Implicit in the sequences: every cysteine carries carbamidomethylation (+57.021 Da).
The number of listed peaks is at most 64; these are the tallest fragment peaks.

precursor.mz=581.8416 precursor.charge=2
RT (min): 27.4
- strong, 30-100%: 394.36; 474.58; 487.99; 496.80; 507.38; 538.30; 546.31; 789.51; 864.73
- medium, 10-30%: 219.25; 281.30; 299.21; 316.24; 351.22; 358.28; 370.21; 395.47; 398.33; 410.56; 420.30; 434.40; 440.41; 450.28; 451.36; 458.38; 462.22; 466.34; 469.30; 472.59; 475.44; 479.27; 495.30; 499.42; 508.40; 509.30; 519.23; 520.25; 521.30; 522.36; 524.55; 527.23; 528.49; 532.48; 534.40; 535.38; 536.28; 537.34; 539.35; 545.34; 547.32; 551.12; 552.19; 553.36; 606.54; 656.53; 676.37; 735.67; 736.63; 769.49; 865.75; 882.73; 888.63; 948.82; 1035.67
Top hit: VAQEEVIIQK[+6.0201] [99%]
Explained intensity: 38%
Source protein: Rho-GTPase-activating protein BAG7 (BAG7, Q12128)
Observed mass: 1161.669 Da
What each peak is: {"y2 or b3-H2O": 281.30, "b3": 299.21, "y3": 394.36, "y3 isotope": 395.47, "y8-H2O++": 487.99, "y8++": 496.80, "y4": 507.38, "y4 isotope": 508.40, "y9++": 532.48, "y5": 606.54, "b6": 656.53, "y6": 735.67, "y6 isotope": 736.63, "b7": 769.49, "y7": 864.73, "y7 isotope": 865.75, "b8": 882.73}

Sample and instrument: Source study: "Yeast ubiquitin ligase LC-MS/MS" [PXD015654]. Species of origin: Saccharomyces cerevisiae. The sample: material: cells; medium: synthetic complete medium (SILAC light/heavy); time: early logarithmic phase. The proteins were cleaved with trypsin. MS/MS on LTQ Orbitrap Velos, fragmentation by CID. Fragment tolerance: 0.5 m/z.